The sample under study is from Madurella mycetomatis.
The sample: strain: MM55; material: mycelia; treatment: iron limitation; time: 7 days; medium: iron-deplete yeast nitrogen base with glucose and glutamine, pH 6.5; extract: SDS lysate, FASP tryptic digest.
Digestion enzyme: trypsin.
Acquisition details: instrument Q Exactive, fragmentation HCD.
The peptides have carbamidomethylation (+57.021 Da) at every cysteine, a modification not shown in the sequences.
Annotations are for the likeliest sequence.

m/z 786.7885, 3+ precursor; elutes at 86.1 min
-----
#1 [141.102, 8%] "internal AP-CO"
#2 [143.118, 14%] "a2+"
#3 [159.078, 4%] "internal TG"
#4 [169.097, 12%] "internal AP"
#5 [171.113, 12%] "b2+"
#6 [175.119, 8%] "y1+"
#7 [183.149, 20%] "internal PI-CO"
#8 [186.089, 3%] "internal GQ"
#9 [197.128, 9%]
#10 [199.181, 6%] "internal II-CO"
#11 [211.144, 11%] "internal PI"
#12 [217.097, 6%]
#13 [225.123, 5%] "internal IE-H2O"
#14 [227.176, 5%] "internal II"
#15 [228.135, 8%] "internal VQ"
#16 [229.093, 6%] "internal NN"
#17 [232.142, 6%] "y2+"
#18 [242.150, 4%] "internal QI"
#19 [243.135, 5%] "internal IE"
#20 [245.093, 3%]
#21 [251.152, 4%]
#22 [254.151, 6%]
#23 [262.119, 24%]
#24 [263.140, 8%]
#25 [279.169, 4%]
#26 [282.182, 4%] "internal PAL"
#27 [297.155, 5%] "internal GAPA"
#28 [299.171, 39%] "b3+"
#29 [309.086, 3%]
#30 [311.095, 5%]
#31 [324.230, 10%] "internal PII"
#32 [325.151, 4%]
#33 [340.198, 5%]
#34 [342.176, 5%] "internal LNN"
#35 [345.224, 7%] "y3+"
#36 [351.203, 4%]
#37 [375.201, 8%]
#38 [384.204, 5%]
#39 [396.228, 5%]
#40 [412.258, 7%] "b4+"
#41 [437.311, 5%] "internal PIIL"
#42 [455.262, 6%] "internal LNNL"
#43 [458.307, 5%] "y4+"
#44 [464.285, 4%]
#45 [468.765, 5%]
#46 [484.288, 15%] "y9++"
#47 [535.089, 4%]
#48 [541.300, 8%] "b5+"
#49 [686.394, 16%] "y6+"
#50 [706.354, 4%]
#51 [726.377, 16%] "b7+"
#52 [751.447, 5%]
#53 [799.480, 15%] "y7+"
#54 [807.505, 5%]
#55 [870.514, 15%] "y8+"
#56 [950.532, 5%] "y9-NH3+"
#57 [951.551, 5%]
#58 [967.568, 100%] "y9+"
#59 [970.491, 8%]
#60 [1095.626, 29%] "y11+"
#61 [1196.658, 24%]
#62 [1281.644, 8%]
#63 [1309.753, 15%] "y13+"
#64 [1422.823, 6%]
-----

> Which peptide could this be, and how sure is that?
1. AVQIEGQPIILTGAPALNNLLGR | 99%

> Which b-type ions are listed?
b2, b3, b4, b5 and b7.

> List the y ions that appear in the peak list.
y1, y2, y3, y4, y6, y7, y8, y9, y11 and y13.

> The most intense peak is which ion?
mz=967.568; ion=y9+; description=the last 9 residues (PALNNLLGR), charge 1+